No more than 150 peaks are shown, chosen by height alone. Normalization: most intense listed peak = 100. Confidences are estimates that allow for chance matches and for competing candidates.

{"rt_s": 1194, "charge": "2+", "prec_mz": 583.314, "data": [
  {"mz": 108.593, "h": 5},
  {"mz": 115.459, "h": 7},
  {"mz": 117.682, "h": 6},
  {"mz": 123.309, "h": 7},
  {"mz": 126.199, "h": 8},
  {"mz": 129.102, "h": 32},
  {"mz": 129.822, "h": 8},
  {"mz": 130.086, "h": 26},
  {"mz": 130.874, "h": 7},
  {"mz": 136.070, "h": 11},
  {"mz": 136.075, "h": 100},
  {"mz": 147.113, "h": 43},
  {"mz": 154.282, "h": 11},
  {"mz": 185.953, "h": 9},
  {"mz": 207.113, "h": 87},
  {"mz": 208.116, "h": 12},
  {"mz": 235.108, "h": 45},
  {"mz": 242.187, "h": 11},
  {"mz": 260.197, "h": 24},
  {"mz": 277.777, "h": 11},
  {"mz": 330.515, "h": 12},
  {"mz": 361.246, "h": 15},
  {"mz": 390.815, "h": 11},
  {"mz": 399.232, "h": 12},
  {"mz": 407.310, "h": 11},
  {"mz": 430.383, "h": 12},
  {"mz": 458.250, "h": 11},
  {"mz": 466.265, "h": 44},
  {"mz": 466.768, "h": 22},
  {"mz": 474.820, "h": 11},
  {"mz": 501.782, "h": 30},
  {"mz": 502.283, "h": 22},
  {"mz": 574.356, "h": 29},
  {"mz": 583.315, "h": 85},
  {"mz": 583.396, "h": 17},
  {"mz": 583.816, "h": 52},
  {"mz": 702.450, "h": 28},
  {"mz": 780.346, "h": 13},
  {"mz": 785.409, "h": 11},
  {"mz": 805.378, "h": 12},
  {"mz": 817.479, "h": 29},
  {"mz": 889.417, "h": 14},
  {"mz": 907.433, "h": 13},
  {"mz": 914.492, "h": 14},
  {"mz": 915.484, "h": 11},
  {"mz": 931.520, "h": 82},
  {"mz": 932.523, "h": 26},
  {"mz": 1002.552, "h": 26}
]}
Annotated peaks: y(1) (147.113), y(2) (260.197), y(3) (361.246), y(5) (574.356), y(6) (702.450), y(7) (817.479), y(8) (931.520), y(8)^2 (466.265), y(9) (1002.552), y(9)^2 (501.782), b(2) (235.108), b(7) (805.378), y(1)-H2O (129.102), y(1)-NH3 (130.086), y(2)-H2O (242.187), y(8)-NH3 (914.492), a(2) (207.113), prec^2 (583.315), imm Y (136.075), a(2) isotope (208.116), y(8)^2 isotope (466.768), y(9)^2 isotope (502.283), prec^2 isotope (583.816), y(8) isotope (932.523)
Interpretation: YANDKNVTLK
Estimated confidence: confident, 99%
Modifications: none; Molecular formula: C51H84N14O17; Calculated mass: 1164.6139 Da; Explained intensity: 78%; Bond coverage: 8 of 9; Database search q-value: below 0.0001; Source protein: YD repeat-containing protein (Fjoh_3729, A5FDH8); Protein positions: 1700-1709; Taxon: Flavobacterium johnsoniae; Residues whose order the peaks leave open: N6-V7

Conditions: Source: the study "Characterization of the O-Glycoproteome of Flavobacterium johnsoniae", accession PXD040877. The sample under study is from Flavobacterium johnsoniae UW101. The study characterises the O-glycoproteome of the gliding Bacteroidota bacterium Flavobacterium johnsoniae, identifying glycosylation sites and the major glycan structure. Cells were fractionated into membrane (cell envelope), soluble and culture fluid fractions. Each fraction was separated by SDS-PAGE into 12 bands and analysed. The sample: strain: UW101; extract: SDS-PAGE gel bands, trypsin digest. Protease: trypsin. Instrument used: Orbitrap Fusion Lumos.